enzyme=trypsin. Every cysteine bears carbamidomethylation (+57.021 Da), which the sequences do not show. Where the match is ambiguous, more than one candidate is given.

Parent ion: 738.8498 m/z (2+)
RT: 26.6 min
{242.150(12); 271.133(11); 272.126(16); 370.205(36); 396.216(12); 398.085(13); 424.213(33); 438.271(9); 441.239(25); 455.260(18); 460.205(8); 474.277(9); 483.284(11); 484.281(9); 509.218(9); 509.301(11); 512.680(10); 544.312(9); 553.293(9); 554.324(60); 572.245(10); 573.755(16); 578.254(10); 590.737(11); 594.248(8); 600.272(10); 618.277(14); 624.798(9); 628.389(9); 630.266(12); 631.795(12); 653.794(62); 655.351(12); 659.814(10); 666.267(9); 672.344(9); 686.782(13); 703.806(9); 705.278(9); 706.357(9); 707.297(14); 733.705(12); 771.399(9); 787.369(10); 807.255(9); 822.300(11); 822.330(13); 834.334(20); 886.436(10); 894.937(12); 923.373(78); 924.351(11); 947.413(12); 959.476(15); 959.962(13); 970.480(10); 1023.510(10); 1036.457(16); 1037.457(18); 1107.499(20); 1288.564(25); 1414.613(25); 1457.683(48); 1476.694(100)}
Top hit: AVAQAITDEACKEA (firm)
Modified residues: only the fixed ones
Molecular formula: C60H101N17O24S
Share of listed intensity explained: 49%
Cleavages seen: 9 of 13
Precursor neutral mass: 1475.685 Da
Termini: one end was not made by the enzyme
Stretches of unproven order: A1-V2, C11-A14
Peak identities:
242.15,b3+
370.21,b4+
424.21,b5-NH3+
441.24,b5+
554.32,b6+
578.25,y5+
618.28,y11++
653.79,y12++
707.30,y6+
822.33,y7+
923.37,y8+
970.48,b10+
1036.46,y9+
1037.46,y9+ iso1
1107.50,y10+
1288.56,y12-H2O+
1476.69,prec+